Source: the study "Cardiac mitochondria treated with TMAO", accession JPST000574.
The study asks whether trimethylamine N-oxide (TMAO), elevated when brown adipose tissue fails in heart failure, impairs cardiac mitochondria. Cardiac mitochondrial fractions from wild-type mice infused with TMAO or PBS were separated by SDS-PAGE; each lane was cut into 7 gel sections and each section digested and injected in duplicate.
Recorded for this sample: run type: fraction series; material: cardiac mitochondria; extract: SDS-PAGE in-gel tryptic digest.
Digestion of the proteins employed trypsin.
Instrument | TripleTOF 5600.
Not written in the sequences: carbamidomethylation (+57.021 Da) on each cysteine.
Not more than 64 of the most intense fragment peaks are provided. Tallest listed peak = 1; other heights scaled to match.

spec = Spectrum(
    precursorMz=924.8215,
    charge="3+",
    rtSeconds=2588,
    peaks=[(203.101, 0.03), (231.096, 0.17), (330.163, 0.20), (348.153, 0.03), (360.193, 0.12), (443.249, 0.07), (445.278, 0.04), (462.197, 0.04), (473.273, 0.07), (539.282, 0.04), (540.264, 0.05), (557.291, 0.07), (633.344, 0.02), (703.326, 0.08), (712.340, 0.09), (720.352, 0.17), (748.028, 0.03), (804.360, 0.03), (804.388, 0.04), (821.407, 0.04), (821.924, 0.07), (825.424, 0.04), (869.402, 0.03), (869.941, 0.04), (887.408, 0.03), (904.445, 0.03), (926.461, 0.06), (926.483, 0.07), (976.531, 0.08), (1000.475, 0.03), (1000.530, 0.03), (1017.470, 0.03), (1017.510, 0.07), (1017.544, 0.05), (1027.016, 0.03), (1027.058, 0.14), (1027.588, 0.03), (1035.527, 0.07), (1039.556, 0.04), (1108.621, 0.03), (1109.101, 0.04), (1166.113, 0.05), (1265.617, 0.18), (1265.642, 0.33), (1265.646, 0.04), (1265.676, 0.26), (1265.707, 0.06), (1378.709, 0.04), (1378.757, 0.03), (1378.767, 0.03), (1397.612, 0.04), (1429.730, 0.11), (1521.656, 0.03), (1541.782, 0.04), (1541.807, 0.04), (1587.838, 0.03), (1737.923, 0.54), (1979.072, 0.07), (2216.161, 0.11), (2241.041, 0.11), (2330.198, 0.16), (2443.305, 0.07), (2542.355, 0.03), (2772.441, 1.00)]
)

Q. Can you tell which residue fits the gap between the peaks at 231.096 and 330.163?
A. The gap is 99.067, which matches valine (V), residue mass 99.068.

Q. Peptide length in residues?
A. 25 residues.

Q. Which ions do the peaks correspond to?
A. 203.101 = a2, 231.096 = b2, 330.163 = b3, 360.193 = int(PVY), 443.249 = b4, 473.273 = int(IPVY), 539.282 = b5-H2O, 540.264 = b5-NH3, 557.291 = b5, 633.344 = y12^2, 703.326 = b6-NH3, 712.340 = y7, 720.352 = b6, 804.388 = b7-NH3, 821.407 = b7, 825.424 = y8, 904.445 = b8-H2O, 926.483 = y9, 976.531 = y18^2, 1017.510 = b9-H2O, 1027.058 = y19^2, 1035.527 = b9, 1039.556 = y10, 1265.646 = y12, 1378.757 = y13, 1541.807 = y14, 1587.838 = b14-NH3, 1737.923 = y16, 2216.161 = y20, 2330.198 = y21, 2443.305 = y22, 2542.355 = y23, 2772.441 = precursor

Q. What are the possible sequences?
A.
- TEVLNYTTIPVYLPEITIGAHQGSR [confident, 99%]